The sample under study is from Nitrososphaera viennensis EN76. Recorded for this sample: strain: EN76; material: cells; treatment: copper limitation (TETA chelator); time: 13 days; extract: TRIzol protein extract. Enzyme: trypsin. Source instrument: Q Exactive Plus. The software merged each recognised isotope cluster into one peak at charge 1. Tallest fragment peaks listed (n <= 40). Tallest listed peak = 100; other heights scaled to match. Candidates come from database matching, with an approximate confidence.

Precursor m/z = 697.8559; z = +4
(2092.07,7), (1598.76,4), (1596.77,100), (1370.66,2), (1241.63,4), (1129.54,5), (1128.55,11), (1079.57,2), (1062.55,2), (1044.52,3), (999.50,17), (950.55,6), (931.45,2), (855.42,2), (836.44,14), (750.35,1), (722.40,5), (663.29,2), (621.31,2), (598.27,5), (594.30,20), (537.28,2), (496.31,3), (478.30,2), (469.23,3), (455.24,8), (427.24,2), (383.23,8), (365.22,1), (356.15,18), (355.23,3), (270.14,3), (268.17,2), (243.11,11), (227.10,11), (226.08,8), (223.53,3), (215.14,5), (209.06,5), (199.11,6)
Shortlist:
  NQGFIHPATLIPEELEYNKGYQAR	very high, 99%
Calculated monoisotopic mass: 2787.3980 Da; Precursor error: -1.3 ppm; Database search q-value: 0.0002; Species: Nitrososphaera viennensis; Neutral mass: 2787.394 Da; Order taken from the database: N1-Q2, G3-H6, P7-L10, P12-E13, Y21-R24
Ions assigned: 1596.77 y13+, 594.30 y5+, 356.15 int PEE, 999.50 y8+, 836.44 y7+, 227.10 int PE, 243.11 b2+, 1128.55 y9+, 455.24 int GFIH, 383.23 int PATL, 226.08 b2-NH3+, 2092.07 y18+, 199.11 int PE-CO, 215.14 int TL, 598.27 int PEELE, 722.40 y6+, 1241.63 y10+, 496.31 int PATLI, 270.14 int PAT, 469.23 int IPEE, 1062.55 b10-NH3+, 1370.66 y11+, 1079.57 b10+, 621.31 y10++, 855.42 y14++, 537.28 y4+